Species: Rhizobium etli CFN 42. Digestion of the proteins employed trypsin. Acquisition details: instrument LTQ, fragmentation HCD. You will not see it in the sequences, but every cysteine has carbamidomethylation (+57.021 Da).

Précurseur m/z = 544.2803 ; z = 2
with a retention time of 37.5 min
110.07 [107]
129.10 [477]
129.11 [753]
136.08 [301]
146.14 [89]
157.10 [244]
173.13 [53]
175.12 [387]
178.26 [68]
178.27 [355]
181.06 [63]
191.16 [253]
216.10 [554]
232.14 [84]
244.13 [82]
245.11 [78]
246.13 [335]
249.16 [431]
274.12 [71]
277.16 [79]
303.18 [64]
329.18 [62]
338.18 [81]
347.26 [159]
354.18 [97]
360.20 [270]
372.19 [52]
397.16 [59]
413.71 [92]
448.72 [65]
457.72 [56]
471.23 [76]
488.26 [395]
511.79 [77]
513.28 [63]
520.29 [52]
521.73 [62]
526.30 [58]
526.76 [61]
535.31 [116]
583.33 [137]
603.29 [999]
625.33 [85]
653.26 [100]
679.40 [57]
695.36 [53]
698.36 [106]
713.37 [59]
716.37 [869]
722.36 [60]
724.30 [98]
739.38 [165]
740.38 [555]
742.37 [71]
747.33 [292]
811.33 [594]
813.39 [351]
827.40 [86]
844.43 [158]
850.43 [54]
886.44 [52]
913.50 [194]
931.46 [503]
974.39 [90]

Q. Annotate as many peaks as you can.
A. y_1 +R = 175.12 | y_2 +G = 232.14 | y_3 +A = 303.18 | y_4 +G = 360.20 | y_5 +Q = 488.26 | y_6 +D = 603.29 | y_7 +I = 716.37 | y_8 +Q = 844.43 | y_9 +S = 931.46 | b_2 +GV = 157.10 | b_3 +S = 244.13 | b_4 +Q = 372.19 | y_5-NH3 = 471.23 | y_7-H2O = 698.36 | y_8-NH3 = 827.40 | y_8-H2O(2+) = 413.71 | y_9-NH3(2+) = 457.72 | b_4-H2O = 354.18 | a_2 = 129.10 | internal SQ = 216.10 | internal SQI = 329.18

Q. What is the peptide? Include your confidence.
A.
#1 GVSQIDQGAGR: 99%

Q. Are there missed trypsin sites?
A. No.